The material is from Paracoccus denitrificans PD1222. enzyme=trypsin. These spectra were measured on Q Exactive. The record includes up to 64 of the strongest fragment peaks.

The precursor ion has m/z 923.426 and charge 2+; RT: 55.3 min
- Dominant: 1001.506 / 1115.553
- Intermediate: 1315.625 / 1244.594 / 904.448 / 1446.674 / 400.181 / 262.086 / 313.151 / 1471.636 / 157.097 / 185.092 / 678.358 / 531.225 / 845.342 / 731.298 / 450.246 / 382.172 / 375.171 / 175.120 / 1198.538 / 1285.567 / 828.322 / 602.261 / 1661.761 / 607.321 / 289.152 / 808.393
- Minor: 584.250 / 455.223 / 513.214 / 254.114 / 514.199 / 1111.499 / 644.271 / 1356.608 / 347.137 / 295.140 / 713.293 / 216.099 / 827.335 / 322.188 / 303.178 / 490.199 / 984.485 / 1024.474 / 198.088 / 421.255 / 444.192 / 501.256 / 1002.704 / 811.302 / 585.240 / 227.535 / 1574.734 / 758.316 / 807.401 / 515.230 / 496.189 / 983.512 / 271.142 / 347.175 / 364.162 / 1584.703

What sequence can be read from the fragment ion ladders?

Precursor record: m/z 923.426 | charge 2+ | neutral mass 1844.837 Da.

y-ion ladder, read starting at the C-terminus, from H2O plus a proton (19.018):
y1 175.120: +156.102 = R
y2 322.188: +147.068 = F
y3 421.255: +99.067 = V
y? 607.321: +186.066 = a gap, perhaps W, or A + D, or E + G
y? 678.358: +71.037 = A
y? 807.401: +129.043 = E
y? 904.448: +97.047 = P
y? 1001.506: +97.058 = P
y? 1115.553: +114.047 = N
y? 1244.594: +129.041 = E
y? 1315.625: +71.031 = A
y? 1446.674: +131.049 = M
y? 1574.734: +128.060 = Q
y? 1661.761: +87.027 = S
From the last y ion to the whole peptide (MH+): 184.08 = a gap, perhaps P + S

The b series is read from the N-terminus and starts from a proton (1.007):
b2 185.092: +184.085 = a gap, perhaps P + S
b4 400.181: +215.089 = a gap, perhaps N + T, or Q + S
b5 531.225: +131.044 = M
b6 602.261: +71.036 = A
b7 731.298: +129.037 = E
b8 845.342: +114.044 = N

So far the sequence reads <184.085>SQMAENPPEA<186.066>VFR, with masses in place of the unread parts.

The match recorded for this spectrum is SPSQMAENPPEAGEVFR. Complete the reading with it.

184.085 Da is SP, whose residues add up to 184.085.
186.066 Da is GE, whose residues add up to 186.064.
The whole peptide comes to 1844.836 Da, against 1844.837 measured.

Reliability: very high, 99%
Peaks accounted for: 157.10 a2, 175.12 y1, 185.09 b2, 198.09 int(SQ-H2O), 216.10 int(SQ), 254.11 b3-H2O, 295.14 int(PSQ-H2O), 313.15 int(PSQ), 322.19 y2, 347.14 int(SQM), 382.17 b4-H2O, 400.18 b4, 421.26 y3, 444.19 int(PSQM), 501.26 y9++, 513.21 b5-H2O, 514.20 b5-NH3, 515.23 int(PSQMA), 531.23 b5, 584.25 b6-H2O, 585.24 b6-NH3, 602.26 b6, 607.32 y5, 644.27 int(PSQMAE), 678.36 y6, 713.29 b7-H2O, 731.30 b7, 807.40 y7, 827.34 b8-H2O, 828.32 b8-NH3, 845.34 b8, 904.45 y8, 984.49 y9-NH3, 1001.51 y9, 1115.55 y10, 1244.59 y11, 1315.63 y12, 1446.67 y13, 1574.73 y14, 1661.76 y15
Further peaks fit a co-eluting peptide: M[+15.9949]NIDASSSTDSGVDFGAR/2 at m/z 923.40, with 262.09 b2, 303.18 y3, 375.17 b3, 450.25 y4, 490.20 b4, 808.39 y8, 1024.47 y10, 1111.50 y11, 1198.54 y12, 1285.57 y13, 1356.61 y14, 1471.64 y15